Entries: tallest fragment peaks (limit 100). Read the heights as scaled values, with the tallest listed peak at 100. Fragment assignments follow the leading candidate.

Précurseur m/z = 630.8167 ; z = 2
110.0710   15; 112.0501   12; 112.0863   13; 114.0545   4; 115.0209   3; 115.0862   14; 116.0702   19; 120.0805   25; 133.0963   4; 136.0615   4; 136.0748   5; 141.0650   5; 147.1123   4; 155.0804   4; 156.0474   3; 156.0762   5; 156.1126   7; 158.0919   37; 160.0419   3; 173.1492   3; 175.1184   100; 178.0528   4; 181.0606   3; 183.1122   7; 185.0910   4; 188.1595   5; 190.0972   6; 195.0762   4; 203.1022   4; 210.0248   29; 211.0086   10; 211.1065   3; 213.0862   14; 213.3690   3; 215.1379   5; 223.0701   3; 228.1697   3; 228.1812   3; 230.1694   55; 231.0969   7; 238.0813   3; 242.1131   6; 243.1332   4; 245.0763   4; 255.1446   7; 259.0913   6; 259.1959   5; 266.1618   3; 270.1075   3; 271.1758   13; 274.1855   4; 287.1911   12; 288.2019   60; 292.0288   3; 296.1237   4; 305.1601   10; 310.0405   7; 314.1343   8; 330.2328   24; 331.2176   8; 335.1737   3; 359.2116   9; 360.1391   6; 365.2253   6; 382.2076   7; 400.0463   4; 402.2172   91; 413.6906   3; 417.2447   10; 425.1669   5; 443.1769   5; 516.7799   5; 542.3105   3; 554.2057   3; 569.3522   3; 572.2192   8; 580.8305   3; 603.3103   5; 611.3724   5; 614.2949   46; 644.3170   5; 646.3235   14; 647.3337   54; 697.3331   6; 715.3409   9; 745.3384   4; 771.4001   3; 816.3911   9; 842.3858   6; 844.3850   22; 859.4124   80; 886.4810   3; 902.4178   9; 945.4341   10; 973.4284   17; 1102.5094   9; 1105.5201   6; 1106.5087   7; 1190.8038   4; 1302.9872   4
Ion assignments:
- 175.1184: y1
- 402.2172: b2
- 859.4124: y7
- 288.2019: y2
- 230.1694: cleaved tag
- 647.3337: y5
- 614.2949: b4
- 158.0919: y1-NH3
- 844.3850: b6
- 973.4284: b7
- 213.0862: DP internal
- 271.1758: y2-NH3
- 112.0863: imm R-NH3
- 287.1911: b1
- 417.2447: y3
- 945.4341: a7
- 816.3911: a6
- 715.3409: b5
- 314.1343: PN[+0.9840]T internal
- 572.2192: PN[+0.9840]TEE internal
- 231.0969: TE internal
- 259.0913: EE internal
- 360.1391: TEE internal
- 842.3858: y7-NH3
- 697.3331: b5-H2O
- 259.1959: a1
- 215.1379: EI-CO internal
- 443.1769: PN[+0.9840]TE internal
- 296.1237: PN[+0.9840]T-H2O internal
- 203.1022: TE-CO internal
- 745.3384: y6-NH3
- 243.1332: EI internal
- 185.0910: DP-CO internal
ID: [+229.1629]-GDPN[+0.9840]TEEIR
ID confidence: high, 99%
Also possible: none
Modified residues: a TMT 6/10/11-plex tag on the N-terminus and deamidation on N4
Elemental formula: C49[13C]4H86N13[15N]O21
Calculated monoisotopic mass: 1259.6197 Da
Share of listed intensity explained: 63%
From protein: Alpha-taxilin (TXLNA, P40222)
Location: 138-146
Species: Homo sapiens
Observed mass: 1259.619 Da
Stretches of unproven order: P3-N4

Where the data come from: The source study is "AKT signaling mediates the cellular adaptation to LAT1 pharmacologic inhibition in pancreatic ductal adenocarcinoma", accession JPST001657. The biological material was derived from Homo sapiens. Sample details: strain: MIA PaCa-2; material: cells. The proteins underwent trypsin digestion. Instrument used: Q Exactive.